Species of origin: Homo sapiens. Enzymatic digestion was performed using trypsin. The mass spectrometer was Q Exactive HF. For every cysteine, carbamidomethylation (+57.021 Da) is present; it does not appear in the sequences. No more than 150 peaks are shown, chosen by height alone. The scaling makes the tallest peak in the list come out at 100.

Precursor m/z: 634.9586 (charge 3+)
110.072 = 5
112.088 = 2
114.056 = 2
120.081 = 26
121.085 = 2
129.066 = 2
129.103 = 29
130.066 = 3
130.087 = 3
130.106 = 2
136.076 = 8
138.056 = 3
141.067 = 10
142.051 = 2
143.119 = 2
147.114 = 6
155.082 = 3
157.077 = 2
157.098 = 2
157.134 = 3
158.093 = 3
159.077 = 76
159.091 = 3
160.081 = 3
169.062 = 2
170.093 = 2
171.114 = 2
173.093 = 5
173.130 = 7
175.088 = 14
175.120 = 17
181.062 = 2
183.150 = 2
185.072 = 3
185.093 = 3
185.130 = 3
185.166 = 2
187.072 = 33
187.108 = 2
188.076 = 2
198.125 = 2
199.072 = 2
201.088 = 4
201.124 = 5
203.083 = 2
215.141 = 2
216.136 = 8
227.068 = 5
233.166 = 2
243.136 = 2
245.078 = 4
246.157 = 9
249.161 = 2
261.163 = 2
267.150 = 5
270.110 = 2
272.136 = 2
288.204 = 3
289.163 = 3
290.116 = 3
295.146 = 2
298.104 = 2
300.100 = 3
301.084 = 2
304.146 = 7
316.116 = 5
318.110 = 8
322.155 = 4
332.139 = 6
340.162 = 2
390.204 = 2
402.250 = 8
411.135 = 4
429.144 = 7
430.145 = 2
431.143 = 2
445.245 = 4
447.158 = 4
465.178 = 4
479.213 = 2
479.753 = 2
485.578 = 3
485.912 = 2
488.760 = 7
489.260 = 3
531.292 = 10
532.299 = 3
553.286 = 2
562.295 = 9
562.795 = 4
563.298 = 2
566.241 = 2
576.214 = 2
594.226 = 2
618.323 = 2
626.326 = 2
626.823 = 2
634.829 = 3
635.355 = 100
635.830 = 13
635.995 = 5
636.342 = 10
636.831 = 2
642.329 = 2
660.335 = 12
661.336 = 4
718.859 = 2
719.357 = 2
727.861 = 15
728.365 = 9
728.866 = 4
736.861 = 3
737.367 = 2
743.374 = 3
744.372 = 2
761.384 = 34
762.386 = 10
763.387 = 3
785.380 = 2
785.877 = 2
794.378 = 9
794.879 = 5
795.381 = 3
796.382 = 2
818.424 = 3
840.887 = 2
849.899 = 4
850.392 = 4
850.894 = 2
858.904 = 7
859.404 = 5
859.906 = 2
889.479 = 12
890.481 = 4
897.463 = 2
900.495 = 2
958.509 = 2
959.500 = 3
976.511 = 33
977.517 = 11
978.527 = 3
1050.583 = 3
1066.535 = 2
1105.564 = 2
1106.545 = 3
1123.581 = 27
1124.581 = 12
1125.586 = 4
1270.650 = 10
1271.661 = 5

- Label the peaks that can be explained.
  175.120 y1; 289.163 y2; 402.250 y3; 531.292 y4; 660.335 y5; 761.384 y6; 889.479 y7; 445.245 y7++; 976.511 y8; 488.760 y8++; 1123.581 y9; 562.295 y9++; 1270.650 y10; 736.861 y11++; 794.378 y12++; 858.904 y13++; 187.072 b2; 316.116 b3; 158.093 y1-NH3; 272.136 y2-NH3; 642.329 y5-H2O; 322.155 y5-NH3++; 743.374 y6-H2O; 958.509 y8-H2O; 479.753 y8-H2O++; 1105.564 y9-H2O; 1106.545 y9-NH3; 553.286 y9-H2O++; 626.823 y10-H2O++; 727.861 y11-H2O++; 785.380 y12-H2O++; 849.899 y13-H2O++; 169.062 b2-H2O; 298.104 b3-H2O; 159.077 a2; 173.093 AE-CO internal; 198.125 SK-H2O internal; 201.088 AE internal; 215.141 EL-CO internal; 216.136 SK internal; 227.068 ED-H2O internal; 243.136 EL internal; 245.078 ED internal; 267.150 FF-CO internal; 290.116 DW[Oxidation]-CO internal; 295.146 FF internal; 318.110 DW[Oxidation] internal; 465.178 DW[Oxidation]F internal; 594.226 EDW[Oxidation]F internal; 112.088 imm R-NH3; 120.081 imm F; 159.091 imm W; 121.085 imm F isotope; 160.081 a2 isotope; 188.076 b2 isotope; 489.260 y8++ isotope; 532.299 y4 isotope; 562.795 y9++ isotope; 563.298 y9++ 2nd isotope; 661.336 y5 isotope; 728.365 y11-H2O++ isotope; 728.866 y11-H2O++ 2nd isotope; 737.367 y11++ isotope; 744.372 y6-H2O isotope; 762.386 y6 isotope; 763.387 y6 2nd isotope; 785.877 y12-H2O++ isotope; 794.879 y12++ isotope; 795.381 y12++ 2nd isotope; 859.404 y13++ isotope; 859.906 y13++ 2nd isotope; 890.481 y7 isotope; 977.517 y8 isotope; 978.527 y8 2nd isotope; 1124.581 y9 isotope; 1125.586 y9 2nd isotope; 1271.661 y10 isotope

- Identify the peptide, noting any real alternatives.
  1. DAEDW[Oxidation]FFSKTEELNR (90%)

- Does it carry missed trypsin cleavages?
  Uncut after K9; total 1.

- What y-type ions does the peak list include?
  y1, y2, y3, y4, y5, y6, y7, y8, y9, y10, y11, y12 and y13.

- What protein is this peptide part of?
  Keratin, type I cytoskeletal 17 (KRT17, Q04695), residues 270 to 284.

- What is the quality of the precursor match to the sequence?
  The expected m/z is 634.9550, making the error +5.7 ppm.